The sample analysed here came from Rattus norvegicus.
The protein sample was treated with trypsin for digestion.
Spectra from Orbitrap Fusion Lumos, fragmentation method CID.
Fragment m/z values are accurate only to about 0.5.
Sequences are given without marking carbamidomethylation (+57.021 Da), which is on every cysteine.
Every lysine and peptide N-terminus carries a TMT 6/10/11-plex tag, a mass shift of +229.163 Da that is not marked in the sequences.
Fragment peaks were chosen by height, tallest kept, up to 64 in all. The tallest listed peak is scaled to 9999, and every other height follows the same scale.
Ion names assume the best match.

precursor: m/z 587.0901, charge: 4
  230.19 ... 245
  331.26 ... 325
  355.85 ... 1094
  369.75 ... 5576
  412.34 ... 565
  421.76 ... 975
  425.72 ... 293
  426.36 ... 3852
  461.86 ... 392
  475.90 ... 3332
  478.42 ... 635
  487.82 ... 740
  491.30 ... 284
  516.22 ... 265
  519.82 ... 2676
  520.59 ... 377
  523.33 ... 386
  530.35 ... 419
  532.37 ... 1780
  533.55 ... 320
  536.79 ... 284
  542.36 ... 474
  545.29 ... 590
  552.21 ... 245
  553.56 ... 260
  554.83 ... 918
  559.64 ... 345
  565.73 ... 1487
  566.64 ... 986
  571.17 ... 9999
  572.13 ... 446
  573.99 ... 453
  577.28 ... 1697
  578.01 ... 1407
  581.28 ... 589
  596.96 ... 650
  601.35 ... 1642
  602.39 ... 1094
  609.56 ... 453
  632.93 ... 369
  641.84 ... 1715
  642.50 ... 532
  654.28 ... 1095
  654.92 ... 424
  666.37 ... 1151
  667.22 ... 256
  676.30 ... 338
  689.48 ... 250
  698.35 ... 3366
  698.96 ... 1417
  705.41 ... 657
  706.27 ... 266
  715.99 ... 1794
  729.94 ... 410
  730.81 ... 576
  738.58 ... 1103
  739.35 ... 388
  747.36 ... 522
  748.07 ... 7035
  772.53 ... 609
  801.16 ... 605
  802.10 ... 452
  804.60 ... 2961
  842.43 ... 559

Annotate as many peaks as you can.
748.07,y9++
369.75,b5++
426.36,b6++
698.35,y8++
475.90,b7++
804.60,y10++
519.82,y5++
532.37,b8++
641.84,y7++
577.28,y6++
601.35,b4
738.58,b5
654.28,b10++
596.96,b9++
530.35,b3
523.33,y2

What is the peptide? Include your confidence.
1) AQTAHIVLEDGTKM[Oxidation]K (prob. 0.99)

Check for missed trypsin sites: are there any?
The sequence shows 1: after K13.

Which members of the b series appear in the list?
b3, b4, b5, b6, b7, b8, b9 and b10.